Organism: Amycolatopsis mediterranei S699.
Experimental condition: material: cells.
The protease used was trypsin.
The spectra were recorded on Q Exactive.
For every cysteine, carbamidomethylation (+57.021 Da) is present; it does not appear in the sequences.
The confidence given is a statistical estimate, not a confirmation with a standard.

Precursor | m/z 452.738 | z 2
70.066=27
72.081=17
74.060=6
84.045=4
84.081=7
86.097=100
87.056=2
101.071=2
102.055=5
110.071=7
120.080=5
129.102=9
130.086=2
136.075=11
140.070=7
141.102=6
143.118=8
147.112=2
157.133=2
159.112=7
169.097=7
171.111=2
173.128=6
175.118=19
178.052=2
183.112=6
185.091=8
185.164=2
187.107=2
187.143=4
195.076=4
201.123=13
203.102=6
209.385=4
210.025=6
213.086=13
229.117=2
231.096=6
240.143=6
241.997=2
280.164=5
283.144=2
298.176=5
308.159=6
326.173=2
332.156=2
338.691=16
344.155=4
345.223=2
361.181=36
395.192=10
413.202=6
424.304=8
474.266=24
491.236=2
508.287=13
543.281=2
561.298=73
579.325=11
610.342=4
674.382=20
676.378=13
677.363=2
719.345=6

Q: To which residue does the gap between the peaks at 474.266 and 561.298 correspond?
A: The match is serine (S): gap 87.032, residue mass 87.032.

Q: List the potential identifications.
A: ETISLGER
How sure: 90%
Runners-up: n/a

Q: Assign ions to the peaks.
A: immonium T (74.06); immonium E-H2O (84.05); immonium L/I (86.10); a1 (102.06); int(LG-CO) (143.12); int(LG) (171.11); int(IS-CO) (173.13); y1 (175.12); int(IS-H2O) (183.11); int(IS) (201.12); a2 (203.10); b2-H2O (213.09); b2 (231.10); b3-H2O (326.17); y3-NH3 (344.16); y3 (361.18); b4-H2O (413.20); y4 (474.27); y5-H2O (543.28); y5 (561.30); y6 (674.38)

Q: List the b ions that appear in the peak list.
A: b2.

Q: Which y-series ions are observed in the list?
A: y1, y3, y4, y5 and y6.